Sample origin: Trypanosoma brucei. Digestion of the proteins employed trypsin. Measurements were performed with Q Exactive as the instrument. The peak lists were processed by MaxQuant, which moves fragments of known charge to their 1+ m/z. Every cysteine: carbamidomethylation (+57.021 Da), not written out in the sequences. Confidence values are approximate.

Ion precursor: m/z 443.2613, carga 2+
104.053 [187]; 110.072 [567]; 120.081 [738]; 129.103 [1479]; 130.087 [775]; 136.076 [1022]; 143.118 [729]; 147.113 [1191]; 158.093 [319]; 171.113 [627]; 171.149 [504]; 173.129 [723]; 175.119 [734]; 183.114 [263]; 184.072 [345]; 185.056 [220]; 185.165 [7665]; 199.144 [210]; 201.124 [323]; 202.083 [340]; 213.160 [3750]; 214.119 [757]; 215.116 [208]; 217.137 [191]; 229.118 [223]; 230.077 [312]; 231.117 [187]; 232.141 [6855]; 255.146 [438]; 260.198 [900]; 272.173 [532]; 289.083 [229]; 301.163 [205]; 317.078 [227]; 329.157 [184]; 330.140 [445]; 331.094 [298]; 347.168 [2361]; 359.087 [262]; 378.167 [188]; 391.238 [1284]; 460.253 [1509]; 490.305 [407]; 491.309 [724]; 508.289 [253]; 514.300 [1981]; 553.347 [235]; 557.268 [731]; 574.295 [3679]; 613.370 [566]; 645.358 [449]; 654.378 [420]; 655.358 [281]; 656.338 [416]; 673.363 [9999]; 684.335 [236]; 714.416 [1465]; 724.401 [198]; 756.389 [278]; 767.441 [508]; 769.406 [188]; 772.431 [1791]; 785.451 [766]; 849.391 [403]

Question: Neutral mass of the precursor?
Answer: 884.508 Da, obtained as 2 × (m/z − 1.00728).

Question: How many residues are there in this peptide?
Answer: The peptide is 9 residues long.

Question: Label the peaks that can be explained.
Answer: 175.119 = y1+ | 460.253 = y4+ | 574.295 = y6+ | 673.363 = y7+ | 772.431 = y8+ | 213.160 = b2+ | 158.093 = y1-NH3+ | 557.268 = y6-NH3+ | 655.358 = y7-H2O+ | 656.338 = y7-NH3+ | 185.165 = a2+ | 143.118 = internal AV-CO | 171.113 = internal AV | 171.149 = internal VV-CO | 199.144 = internal VV | 214.119 = internal VGG

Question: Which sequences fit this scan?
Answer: IVVGGAVDR, probability 0.99

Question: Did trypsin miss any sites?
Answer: No site was missed.